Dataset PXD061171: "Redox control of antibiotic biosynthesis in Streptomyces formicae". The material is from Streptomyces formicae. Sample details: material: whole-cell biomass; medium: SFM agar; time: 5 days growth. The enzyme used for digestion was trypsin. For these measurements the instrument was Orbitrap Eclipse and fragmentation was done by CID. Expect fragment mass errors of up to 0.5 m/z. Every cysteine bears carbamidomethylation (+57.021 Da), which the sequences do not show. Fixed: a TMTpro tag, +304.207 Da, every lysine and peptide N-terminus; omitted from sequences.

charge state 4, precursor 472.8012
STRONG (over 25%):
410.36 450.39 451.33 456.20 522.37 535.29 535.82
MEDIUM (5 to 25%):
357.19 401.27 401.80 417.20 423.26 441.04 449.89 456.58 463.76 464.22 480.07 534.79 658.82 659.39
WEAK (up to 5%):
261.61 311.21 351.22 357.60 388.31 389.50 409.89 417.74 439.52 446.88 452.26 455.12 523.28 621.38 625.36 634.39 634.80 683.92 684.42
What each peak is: y2 +AK = 522.37, y3 +V = 621.38, y5++ +PT = 410.36, b4++ = 535.29, b6++ +PT = 634.39, b7++ +V = 683.92, y5-H2O++ = 401.27, y2 M+1 = 523.28
ID: FGQKPTVAK
Certainty: near certain
Modified residues: only the fixed ones
Chemical formula: C69[13C]21H149N15[15N]6O21
Calculated monoisotopic mass: 1887.1764 Da
Source protein: peptidylprolyl isomerase (KY5_1441c, A0A291Q428)
Position in protein: 62-70
Species: Streptomyces formicae
Measured neutral mass: 1887.176 Da
Stretches of unproven order: F1-K4, P5-T6, A8-K9